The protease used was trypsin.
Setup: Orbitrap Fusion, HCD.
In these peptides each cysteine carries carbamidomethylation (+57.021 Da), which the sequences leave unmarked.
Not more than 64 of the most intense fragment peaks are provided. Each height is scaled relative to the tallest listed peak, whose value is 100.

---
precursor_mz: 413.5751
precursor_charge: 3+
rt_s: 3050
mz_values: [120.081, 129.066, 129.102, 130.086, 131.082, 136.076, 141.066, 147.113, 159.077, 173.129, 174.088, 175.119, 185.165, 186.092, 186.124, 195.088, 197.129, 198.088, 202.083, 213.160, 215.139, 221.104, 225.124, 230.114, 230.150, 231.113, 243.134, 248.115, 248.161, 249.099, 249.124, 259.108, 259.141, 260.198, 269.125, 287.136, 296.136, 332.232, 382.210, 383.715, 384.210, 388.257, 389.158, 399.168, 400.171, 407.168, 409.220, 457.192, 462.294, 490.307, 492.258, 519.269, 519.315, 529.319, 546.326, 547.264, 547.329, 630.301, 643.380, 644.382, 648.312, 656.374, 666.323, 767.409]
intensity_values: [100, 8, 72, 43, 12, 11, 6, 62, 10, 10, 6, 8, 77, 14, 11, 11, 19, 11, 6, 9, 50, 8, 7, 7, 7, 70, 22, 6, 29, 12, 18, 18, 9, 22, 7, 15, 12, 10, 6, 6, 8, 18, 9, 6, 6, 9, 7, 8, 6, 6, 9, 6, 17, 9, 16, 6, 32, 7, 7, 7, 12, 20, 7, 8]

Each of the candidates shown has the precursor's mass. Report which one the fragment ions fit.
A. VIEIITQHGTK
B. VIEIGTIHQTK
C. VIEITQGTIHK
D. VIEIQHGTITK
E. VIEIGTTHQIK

Choice D, VIEIQHGTITK.

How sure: 99%
Assigned peaks: 147.113: y(1), 248.161: y(2), 462.294: y(4), 519.315: y(5), 656.374: y(6), 213.160: b(2), 129.102: y(1)-18, 130.086: y(1)-17, 230.150: y(2)-18, 767.409: y(7)-17, 383.715: y(7)-18^2, 384.210: y(7)-17^2, 185.165: a(2), 296.136: HGT internal, 409.220: HGTI internal